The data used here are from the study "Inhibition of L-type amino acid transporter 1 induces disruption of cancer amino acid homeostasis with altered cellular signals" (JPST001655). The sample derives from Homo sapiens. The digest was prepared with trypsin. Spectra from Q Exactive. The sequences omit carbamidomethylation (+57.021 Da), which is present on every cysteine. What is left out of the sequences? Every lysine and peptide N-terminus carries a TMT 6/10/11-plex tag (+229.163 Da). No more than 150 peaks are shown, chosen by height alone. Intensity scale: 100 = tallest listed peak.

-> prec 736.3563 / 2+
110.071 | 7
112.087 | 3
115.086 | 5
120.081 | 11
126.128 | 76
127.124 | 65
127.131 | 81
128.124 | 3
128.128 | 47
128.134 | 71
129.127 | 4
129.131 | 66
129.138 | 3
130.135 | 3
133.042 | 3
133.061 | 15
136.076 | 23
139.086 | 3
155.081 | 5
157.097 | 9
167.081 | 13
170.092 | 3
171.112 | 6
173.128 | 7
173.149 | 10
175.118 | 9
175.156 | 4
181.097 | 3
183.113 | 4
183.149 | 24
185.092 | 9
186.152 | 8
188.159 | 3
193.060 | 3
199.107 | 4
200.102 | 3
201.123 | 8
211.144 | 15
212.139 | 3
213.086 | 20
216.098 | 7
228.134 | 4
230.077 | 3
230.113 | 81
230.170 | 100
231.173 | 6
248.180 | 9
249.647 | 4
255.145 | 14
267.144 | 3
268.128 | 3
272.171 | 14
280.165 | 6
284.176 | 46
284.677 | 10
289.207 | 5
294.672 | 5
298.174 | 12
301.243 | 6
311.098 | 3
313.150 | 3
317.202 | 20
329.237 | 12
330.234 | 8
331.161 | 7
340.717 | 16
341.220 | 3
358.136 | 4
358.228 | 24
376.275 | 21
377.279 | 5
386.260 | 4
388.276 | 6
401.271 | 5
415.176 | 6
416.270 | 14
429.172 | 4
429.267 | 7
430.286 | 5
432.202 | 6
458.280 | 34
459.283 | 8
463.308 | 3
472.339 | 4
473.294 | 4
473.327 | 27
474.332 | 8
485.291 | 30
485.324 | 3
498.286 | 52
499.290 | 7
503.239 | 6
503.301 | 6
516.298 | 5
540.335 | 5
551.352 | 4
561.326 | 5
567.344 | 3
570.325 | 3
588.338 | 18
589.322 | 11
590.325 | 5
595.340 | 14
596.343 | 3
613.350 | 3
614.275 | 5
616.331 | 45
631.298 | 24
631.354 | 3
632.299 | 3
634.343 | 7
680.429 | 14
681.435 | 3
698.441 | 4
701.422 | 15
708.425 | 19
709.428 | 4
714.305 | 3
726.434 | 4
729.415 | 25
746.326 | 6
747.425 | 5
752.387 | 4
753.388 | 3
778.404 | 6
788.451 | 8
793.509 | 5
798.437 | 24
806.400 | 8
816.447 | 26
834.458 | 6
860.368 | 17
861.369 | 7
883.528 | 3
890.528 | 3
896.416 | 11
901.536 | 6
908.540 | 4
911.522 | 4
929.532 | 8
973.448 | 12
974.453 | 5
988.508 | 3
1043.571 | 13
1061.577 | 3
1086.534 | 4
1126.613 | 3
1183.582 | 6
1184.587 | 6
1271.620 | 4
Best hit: SVSMLS(ph)LNTPN
Conf.: possible
Could also be: SVSMLSLNT(ph)PN (possible)
The site of the modification is ambiguous.
Measured neutral mass: 1470.698 Da
Identified fragments (top candidate):
- 133.061: y1
- 230.113: y2
- 331.161: y3
- 317.202: b1
- 416.270: b2
- 503.301: b3
- 634.343: b4
- 747.425: b5
- 213.086: y2-NH3
- 313.150: y3-H2O
- 485.291: b3-H2O
- 616.331: b4-H2O
- 729.415: b5-H2O
- 816.447: b6-H3PO4
- 896.416: b6-H2O
- 929.532: b7-H3PO4
- 1043.571: b8-H3PO4
- 289.207: a1
- 388.276: a2
- 230.170: intact tag
- 126.128: tag reporter
- 127.124: tag reporter
- 127.131: tag reporter
- 128.124: tag reporter
- 128.128: tag reporter
- 128.134: tag reporter
- 129.127: tag reporter
- 129.131: tag reporter
- 129.138: tag reporter
- 130.135: tag reporter
- 231.173: intact tag M+1